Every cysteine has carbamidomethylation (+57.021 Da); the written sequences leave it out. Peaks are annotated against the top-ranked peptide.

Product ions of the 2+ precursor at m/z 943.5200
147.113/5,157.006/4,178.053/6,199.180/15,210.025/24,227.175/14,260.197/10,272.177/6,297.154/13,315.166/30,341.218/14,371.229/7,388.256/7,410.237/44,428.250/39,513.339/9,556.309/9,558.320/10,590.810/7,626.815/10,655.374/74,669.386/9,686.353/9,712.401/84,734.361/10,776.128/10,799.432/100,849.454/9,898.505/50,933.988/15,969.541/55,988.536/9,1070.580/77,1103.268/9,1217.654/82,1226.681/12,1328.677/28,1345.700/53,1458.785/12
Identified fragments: y1 +K at 147.113; y6 at 558.320; y7 +P at 655.374; y8 +G at 712.401; y9 +S at 799.432; y10 +V at 898.505; y11 +A at 969.541; y12 +T at 1070.580; y13 +F at 1217.654; y14 +Q at 1345.700; y15 +L at 1458.785; b2 +LI at 227.175; b3 +N at 341.218; b4 +S at 428.250; b6 +LQ at 669.386; b9 +FTA at 988.536; y14-NH3 at 1328.677; b4-H2O at 410.237; a2 at 199.180; int. INS-H2O at 297.154; int. INS at 315.166
Top hit: LINSLQFTAVSGPPGGVTK [very strong]
Modifications: none
Elemental formula: C85H140N22O26
Mass error: -2.9 ppm
Source protein: Putative phospholipase B-like 1 (Y37D8A.2, Q9XWV2)
Position in protein: 498-516
Organism: Caenorhabditis elegans
Precursor neutral mass: 1885.025 Da

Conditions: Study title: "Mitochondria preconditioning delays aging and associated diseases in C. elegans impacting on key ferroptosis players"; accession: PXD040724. The material is from Caenorhabditis elegans. Experimental condition: material: whole worms; extract: tryptic digest of worm lysate. Proteolysis was carried out with trypsin. Instrument = Q Exactive.